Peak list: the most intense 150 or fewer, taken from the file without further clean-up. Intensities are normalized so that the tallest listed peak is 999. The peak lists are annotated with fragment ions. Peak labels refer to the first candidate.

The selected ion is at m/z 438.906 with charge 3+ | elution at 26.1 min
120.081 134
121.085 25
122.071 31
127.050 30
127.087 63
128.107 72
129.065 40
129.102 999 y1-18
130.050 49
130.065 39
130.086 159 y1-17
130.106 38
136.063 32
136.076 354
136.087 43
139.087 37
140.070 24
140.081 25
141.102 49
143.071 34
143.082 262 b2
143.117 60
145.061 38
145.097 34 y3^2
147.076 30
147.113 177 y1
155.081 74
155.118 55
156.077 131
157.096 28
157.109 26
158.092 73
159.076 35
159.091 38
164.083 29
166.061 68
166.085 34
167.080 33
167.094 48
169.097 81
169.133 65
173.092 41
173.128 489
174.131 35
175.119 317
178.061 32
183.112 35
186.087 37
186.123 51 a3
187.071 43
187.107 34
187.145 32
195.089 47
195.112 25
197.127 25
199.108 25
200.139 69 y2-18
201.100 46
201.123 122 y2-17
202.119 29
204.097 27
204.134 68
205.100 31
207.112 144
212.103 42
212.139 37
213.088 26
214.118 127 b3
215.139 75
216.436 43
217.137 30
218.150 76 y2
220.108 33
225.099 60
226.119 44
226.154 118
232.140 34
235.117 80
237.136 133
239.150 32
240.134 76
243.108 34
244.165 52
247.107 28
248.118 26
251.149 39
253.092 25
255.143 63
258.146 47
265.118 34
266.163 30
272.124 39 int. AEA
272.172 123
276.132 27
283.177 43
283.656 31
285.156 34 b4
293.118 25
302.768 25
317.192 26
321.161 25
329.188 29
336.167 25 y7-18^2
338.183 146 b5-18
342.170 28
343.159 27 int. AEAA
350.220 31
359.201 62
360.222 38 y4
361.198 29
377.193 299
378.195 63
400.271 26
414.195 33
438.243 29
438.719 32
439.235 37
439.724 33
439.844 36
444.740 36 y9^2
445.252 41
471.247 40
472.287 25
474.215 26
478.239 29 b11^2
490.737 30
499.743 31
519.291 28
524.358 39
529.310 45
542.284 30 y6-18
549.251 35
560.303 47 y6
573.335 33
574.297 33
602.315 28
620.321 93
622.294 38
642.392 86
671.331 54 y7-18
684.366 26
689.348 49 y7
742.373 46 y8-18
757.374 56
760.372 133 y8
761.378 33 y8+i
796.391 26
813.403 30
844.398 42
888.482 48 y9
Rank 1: AAAAAAKAEAEAAAK
Confidence in the match: 99%
Competing matches: none found
Intensity explained: 30%; Backbone bonds with an ion: 11 of 14; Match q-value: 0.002; Measured neutral mass: 1313.696 Da

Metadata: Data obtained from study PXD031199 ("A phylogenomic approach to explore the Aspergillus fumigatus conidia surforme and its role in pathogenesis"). The sample: material: conidial surface peptides (trypsin shaving); medium: potato dextrose agar. Proteins were digested with trypsin. What were the spectra measured on? Q Exactive HF.